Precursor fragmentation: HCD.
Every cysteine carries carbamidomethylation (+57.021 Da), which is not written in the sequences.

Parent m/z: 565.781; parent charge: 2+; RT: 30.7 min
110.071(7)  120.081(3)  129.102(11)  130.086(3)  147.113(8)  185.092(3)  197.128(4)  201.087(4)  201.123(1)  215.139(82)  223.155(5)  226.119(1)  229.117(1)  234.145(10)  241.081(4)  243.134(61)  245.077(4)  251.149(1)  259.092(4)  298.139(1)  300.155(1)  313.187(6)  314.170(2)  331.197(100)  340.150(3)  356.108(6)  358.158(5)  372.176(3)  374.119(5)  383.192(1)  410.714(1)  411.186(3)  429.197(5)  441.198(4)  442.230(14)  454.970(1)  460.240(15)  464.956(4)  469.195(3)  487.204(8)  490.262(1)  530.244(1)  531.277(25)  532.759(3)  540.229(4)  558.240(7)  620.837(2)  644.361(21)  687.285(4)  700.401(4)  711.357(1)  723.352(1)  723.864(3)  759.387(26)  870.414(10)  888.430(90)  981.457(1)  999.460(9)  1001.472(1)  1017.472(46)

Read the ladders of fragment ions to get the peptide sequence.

Precursor m/z = 565.781, charge = 2+, neutral mass = 1129.547 Da.

y ladder as read from the C-terminus, with water plus a proton (19.018) as the base:
y1 147.113: +128.095 = K
y2 234.145: +87.032 = S
y3 331.197: +97.052 = P
y4 460.240: +129.043 = E
y5 531.277: +71.037 = A
y6 644.361: +113.084 = L/I
y7 759.387: +115.026 = D
y8 888.430: +129.043 = E
y9 1017.472: +129.042 = E
Step from the last y ion to MH+: 113.08 = L/I

b ladder from the N-terminus, baseline proton = 1.007:
b2 243.134: +242.127 = a gap, perhaps E + L/I, or K + N
b3 372.176: +129.042 = E
b4 487.204: +115.028 = D

matched_peptide = IEEDLAEPSK; calculated_mass = 1129.550 Da. The steps do not tell L from I, so the letters chosen there are not shown by the ladders.

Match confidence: confident
Explained peaks:
147.11 → y1
234.15 → y2
331.20 → y3
460.24 → y4
531.28 → y5
644.36 → y6
759.39 → y7
888.43 → y8
1017.47 → y9
243.13 → b2
372.18 → b3
487.20 → b4
129.10 → y1-H2O
130.09 → y1-NH3
313.19 → y3-H2O
314.17 → y3-NH3
442.23 → y4-H2O
870.41 → y8-H2O
999.46 → y9-H2O
469.20 → b4-H2O
215.14 → a2
185.09 → int. PS
201.09 → int. AE
201.12 → int. DL-CO
229.12 → int. DL
241.08 → int. EE-H2O
245.08 → int. ED
259.09 → int. EE
298.14 → int. AEP
300.16 → int. DLA
340.15 → int. EDL-H2O
356.11 → int. EED-H2O
358.16 → int. EDL
374.12 → int. EED
429.20 → int. EDLA